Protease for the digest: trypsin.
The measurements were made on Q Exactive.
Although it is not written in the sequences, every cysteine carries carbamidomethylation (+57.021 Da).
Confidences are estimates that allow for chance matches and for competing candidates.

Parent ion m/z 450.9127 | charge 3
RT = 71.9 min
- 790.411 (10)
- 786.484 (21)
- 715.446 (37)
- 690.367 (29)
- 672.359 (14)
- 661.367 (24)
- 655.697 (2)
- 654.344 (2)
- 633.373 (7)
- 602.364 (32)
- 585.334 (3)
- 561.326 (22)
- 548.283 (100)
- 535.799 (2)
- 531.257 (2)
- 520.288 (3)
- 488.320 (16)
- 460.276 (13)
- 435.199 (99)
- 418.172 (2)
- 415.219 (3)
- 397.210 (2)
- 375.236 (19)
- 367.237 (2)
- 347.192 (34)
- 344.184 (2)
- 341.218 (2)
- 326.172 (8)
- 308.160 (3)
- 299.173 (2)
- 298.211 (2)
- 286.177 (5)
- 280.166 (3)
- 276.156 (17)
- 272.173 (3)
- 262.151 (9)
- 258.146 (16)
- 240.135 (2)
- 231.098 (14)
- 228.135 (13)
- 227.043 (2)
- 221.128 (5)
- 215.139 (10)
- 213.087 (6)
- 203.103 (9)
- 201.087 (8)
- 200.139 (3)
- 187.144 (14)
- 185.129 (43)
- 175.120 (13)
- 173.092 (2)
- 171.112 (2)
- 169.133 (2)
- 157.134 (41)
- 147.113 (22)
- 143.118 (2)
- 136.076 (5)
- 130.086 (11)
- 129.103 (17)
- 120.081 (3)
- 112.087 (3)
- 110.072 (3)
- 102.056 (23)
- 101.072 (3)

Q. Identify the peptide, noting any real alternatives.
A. RYDLLETLAEK (very strong)

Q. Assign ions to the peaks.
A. 102.056 -> imm. E; 112.087 -> imm. R-NH3; 129.103 -> y1-H2O+; 130.086 -> y1-NH3+; 136.076 -> imm. Y; 147.113 -> y1+; 173.092 -> internal-AE-CO; 187.144 -> internal-TL-CO; 201.087 -> internal-AE; 203.103 -> internal-ET-CO; 213.087 -> internal-ET-H2O; 215.139 -> internal-TL; 231.098 -> internal-ET; 258.146 -> y2-H2O+; 276.156 -> y2+; 286.177 -> internal-TLA; 326.172 -> internal-LET-H2O; 344.184 -> internal-LET; 347.192 -> y3+; 415.219 -> internal-ETLA; 418.172 -> b3-NH3+; 435.199 -> b3+; 460.276 -> y4+; 520.288 -> a4+; 531.257 -> b4-NH3+; 548.283 -> b4+; 561.326 -> y5+; 633.373 -> a5+; 661.367 -> b5+; 672.359 -> y6-H2O+; 690.367 -> y6+; 790.411 -> b6+
Probable second peptide in the scan: LALNILSR [z=2] - 175.120 -> y1+; 185.129 -> b2+; 262.151 -> y2+; 298.211 -> b3+; 375.236 -> y3+; 488.320 -> y4+; 602.364 -> y5+; 715.446 -> y6+; 786.484 -> y7+